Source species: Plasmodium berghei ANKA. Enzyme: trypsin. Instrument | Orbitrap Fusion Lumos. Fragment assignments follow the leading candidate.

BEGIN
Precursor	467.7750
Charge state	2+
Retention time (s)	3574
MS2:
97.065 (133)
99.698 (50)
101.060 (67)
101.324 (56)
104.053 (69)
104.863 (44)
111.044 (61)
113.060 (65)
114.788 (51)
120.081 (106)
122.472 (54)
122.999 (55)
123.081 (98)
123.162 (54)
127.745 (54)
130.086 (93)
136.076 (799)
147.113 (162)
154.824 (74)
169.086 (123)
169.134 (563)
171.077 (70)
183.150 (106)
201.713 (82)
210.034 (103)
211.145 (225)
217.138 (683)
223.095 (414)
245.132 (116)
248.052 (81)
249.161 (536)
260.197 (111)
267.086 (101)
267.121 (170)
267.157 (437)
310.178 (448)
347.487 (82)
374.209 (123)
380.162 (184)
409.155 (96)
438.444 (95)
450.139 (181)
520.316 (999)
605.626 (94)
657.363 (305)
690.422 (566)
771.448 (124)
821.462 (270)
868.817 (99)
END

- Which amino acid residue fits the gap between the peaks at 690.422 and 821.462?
  A difference of 131.040 is observed; it matches methionine (M), residue mass 131.040.

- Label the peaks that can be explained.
  y1 +K = 147.113, y2 +Y = 310.178, y4 +PI = 520.316, y6 +GI = 690.422, y7 +M = 821.462, b2 +IM = 245.132, y1-NH3 = 130.086, a2 = 217.138, IP-CO internal = 183.150, IP internal = 211.145, PIY internal = 374.209, immonium M = 104.053, immonium Y = 136.076

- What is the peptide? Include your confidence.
  IMGIPIYK
ID confidence: 0.95

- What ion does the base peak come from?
  The ion y4 accounts for m/z 520.316: the last 4 residues (PIYK), charge 1+.

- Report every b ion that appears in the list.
  b2.

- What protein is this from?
  ATP-dependent 6-phosphofructokinase, putative (PBANKA_0919900, A0A509AK36), residues 610 to 617.